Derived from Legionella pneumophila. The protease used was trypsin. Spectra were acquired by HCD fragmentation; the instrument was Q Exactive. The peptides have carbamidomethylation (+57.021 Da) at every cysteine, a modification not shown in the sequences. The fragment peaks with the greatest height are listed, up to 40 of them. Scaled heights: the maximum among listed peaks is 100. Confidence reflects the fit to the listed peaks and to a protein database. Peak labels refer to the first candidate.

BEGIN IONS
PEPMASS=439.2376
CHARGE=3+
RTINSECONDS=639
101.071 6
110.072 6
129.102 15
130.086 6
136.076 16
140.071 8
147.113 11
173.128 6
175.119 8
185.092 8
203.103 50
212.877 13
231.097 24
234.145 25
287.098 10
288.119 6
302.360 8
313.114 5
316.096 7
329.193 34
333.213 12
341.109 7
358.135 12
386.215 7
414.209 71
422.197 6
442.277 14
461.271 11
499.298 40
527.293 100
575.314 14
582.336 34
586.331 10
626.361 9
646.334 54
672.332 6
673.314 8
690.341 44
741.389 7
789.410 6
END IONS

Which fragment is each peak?
y1 +K	147.113
y2 +S	234.145
y3 +V	333.213
y5 +GA	461.271
y6 +N	575.314
y7 +D	690.341
y8 +V	789.410
b3 +REQ	414.209
b4 +L	527.293
b5 +V	626.361
b6 +D	741.389
y1-H2O	129.102
y1-NH3	130.086
y7-H2O	672.332
y7-NH3	673.314
a3	386.215
a4	499.298
int(DNG)	287.098
int(DNGA)	358.135
Q immonium	101.071

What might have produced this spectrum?
REQLVDNGAVSK (prob. 99%)